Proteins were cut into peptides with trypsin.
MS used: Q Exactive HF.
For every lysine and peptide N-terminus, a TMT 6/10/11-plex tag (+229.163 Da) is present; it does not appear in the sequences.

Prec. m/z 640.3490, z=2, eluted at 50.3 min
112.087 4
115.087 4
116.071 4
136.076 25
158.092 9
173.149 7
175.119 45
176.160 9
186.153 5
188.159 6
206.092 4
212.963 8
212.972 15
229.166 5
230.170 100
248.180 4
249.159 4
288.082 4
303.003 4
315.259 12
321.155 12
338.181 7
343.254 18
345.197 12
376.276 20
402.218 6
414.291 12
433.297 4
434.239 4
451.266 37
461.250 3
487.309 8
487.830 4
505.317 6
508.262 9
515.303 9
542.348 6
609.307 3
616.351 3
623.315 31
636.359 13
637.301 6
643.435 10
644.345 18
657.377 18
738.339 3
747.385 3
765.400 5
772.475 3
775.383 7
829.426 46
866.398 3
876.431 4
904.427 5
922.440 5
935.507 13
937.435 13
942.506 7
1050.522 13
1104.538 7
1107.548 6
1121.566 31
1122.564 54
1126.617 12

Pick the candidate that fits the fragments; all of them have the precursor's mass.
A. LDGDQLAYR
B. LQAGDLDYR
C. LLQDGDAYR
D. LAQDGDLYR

Candidate D. Counting the matched b and y ions gives 7 for A, 7 for B, 5 for C and 13 for D.

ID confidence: 0.99
Peak annotations:
m/z 112.087: immonium R-NH3
m/z 136.076: immonium Y
m/z 158.092: y1-NH3
m/z 175.119: y1
m/z 230.170: cleaved tag
m/z 288.082: internal-DGD
m/z 315.259: a1
m/z 321.155: y2-NH3
m/z 338.181: y2
m/z 343.254: b1
m/z 414.291: b2
m/z 434.239: y3-NH3
m/z 451.266: y3
m/z 542.348: b3
m/z 623.315: y5
m/z 657.377: b4
m/z 738.339: y6
m/z 829.426: b6
m/z 866.398: y7
m/z 937.435: y8
m/z 942.506: b7